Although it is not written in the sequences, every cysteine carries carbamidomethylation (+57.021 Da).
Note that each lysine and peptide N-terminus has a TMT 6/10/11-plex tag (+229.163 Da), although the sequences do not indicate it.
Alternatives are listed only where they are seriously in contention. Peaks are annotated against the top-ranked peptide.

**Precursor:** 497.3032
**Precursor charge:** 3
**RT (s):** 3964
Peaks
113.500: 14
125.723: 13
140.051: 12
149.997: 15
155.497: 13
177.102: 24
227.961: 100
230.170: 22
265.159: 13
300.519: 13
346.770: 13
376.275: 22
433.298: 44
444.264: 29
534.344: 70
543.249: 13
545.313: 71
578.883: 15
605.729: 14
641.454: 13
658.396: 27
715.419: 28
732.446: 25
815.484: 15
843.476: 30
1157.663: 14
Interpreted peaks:
| m/z | ion |
|---|---|
| 376.275 | y1 |
| 433.298 | y2 |
| 534.344 | y3 |
| 444.264 | b2 |
| 545.313 | b3 |
| 658.396 | b4 |
| 715.419 | b5 |
| 843.476 | b6 |
| 815.484 | y6-NH3 |
| 230.170 | intact tag |
Candidate sequences:
- DVTIGQLTGK [0.99]
Mods: only the fixed ones | Monoisotopic mass: 1488.8917 Da | Share of listed intensity explained: 53% | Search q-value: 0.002 | Organism: Drosophila melanogaster | Neutral mass: 1488.888 Da

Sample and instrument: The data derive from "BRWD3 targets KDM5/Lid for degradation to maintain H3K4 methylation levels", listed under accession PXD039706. Species: Drosophila melanogaster. Sample conditions: material: embryos; time: 18-24 h after egg laying; extract: anti-HA immunoprecipitation; mixed conditions: BRWD3-HA IP and Oregon-R control IP, 3 replicates each. The sample was digested using trypsin. Instrument: Orbitrap Fusion (fragmentation by HCD).